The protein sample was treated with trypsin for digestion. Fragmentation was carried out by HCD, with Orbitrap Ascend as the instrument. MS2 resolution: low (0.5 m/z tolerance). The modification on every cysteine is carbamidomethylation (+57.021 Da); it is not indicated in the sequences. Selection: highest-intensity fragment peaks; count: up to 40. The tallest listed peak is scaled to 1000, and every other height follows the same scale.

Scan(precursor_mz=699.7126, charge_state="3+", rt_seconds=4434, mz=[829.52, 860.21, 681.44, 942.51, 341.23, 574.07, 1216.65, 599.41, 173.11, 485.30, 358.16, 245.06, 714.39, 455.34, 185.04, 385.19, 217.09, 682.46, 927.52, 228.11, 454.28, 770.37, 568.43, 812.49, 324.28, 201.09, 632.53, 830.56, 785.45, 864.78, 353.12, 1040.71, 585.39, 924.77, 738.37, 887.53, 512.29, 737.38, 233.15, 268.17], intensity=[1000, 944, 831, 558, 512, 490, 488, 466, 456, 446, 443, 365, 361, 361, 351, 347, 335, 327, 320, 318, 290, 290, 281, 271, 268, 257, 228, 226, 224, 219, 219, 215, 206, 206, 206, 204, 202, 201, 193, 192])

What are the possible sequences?
TVPFLPLLGGCIDDTILSR(+10)
Confidence: very high, 99%
Competing matches: none

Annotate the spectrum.
a2 173.11, y1 185.04, b2 201.09, y3 385.19, y5 599.41, y6 714.39, y14^2+ 770.37, y7-NH3 812.49, y7 829.52, y7 M+1 830.56, y8 942.51, y11 1216.65

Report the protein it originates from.
Large ribosomal subunit protein uL10m (MRPL10, Q7Z7H8), residues 170 to 188.

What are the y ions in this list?
y1, y3, y5, y6, y7, y8, y11 and y14.